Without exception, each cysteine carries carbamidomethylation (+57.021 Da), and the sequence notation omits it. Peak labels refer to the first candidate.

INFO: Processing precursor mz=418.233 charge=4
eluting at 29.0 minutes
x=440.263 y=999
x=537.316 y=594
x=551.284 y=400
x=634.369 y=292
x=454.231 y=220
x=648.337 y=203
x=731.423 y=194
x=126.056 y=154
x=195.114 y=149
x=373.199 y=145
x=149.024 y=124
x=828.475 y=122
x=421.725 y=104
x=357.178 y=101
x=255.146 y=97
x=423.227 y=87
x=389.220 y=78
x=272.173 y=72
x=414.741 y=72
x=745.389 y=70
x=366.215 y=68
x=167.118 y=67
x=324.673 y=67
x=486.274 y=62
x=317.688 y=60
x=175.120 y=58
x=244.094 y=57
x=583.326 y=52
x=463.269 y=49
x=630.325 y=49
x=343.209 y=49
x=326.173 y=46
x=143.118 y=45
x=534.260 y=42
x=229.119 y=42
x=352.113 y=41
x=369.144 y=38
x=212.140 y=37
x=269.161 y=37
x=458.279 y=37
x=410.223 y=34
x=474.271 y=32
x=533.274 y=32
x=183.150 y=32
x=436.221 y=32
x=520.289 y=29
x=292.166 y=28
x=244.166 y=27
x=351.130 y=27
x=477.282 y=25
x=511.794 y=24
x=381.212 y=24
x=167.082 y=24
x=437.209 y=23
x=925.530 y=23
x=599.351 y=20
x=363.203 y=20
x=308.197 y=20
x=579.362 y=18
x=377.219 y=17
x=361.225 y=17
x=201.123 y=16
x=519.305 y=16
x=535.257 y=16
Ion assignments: [(175.120, "y1 +R"), (272.173, "y2 +P"), (343.209, "y3 +A"), (440.263, "y4 +P"), (537.316, "y5 +P"), (269.161, "y5++"), (634.369, "y6 +P"), (317.688, "y6++"), (731.423, "y7 +P"), (366.215, "y7++"), (828.475, "y8 +P"), (414.741, "y8++"), (925.530, "y9 +P"), (463.269, "y9++"), (511.794, "y10++ +P"), (229.119, "b2 +ID"), (357.178, "b3 +Q"), (454.231, "b4 +P"), (551.284, "b5 +P"), (648.337, "b6 +P"), (745.389, "b7 +P"), (255.146, "y2-NH3"), (520.289, "y5-NH3"), (436.221, "b4-H2O"), (437.209, "b4-NH3"), (533.274, "b5-H2O"), (534.260, "b5-NH3"), (630.325, "b6-H2O"), (201.123, "a2"), (167.118, "int(PP-CO)"), (195.114, "int(PP)"), (244.094, "int(DQ)"), (292.166, "int(PPP)"), (363.203, "int(PPPA)"), (389.220, "int(PPPP)"), (486.274, "int(PPPPP)"), (583.326, "int(PPPPPP)")]
Peptide: IDQPPPPPPPPPPAPR
Probability correct: 99%
Mods: none
Molecular formula: C79H120N20O20
Theoretical neutral mass: 1668.8988 Da
Intensity explained: 78%
Protein's organism: Homo sapiens
Residues the ladder does not order: I1-D2

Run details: The specimen is from Homo sapiens. The proteins had been digested by trypsin. Which fragmentation method? HCD.